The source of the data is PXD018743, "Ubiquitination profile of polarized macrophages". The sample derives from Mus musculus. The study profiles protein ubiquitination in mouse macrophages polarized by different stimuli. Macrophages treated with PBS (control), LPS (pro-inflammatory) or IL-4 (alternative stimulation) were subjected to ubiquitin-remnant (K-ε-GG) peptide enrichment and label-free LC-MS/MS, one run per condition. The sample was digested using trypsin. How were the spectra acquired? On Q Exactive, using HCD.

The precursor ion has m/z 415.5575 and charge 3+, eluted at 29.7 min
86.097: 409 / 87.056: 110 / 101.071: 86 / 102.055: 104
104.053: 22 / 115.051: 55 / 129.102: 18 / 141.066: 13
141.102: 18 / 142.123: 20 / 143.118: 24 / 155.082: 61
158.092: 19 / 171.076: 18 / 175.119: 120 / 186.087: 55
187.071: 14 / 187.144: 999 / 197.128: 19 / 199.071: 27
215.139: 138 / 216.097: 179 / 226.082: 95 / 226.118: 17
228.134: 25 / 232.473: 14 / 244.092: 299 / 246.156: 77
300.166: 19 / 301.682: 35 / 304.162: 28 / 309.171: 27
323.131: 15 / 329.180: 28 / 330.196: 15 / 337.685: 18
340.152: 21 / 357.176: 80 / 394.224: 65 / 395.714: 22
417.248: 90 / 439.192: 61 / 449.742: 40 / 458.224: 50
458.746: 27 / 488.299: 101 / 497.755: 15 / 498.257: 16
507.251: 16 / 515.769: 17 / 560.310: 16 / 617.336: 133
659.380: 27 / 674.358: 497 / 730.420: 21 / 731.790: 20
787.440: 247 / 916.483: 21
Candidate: TINELGEK[GG]AR
Match probability: 99%
Modified residues: a diglycine remnant of ubiquitin on K8 | Chemical formula: C51H89N17O19 | Monoisotopic mass: 1243.6521 Da | Organism: Mus musculus | Measured neutral mass: 1243.651 Da | Order taken from the database: T1-I2
Peak annotations:
y1 175.119
y2 246.156
y3 488.299
y4 617.336
y4++ 309.171
y5 674.358
y5++ 337.685
y6 787.440
y6++ 394.224
y7 916.483
y7++ 458.746
y8++ 515.769
b2 215.139
b3 329.180
b4 458.224
y1-NH3 158.092
y4-H2O++ 300.166
y7-H2O++ 449.742
y8-NH3++ 507.251
b2-H2O 197.128
a2 187.144
internal GE 187.071
internal NE-CO 216.097
internal NE-H2O 226.082
internal IN 228.134
internal NE 244.092
internal INE 357.176
imm(L/I) 86.097
imm(N) 87.056
imm(E) 102.055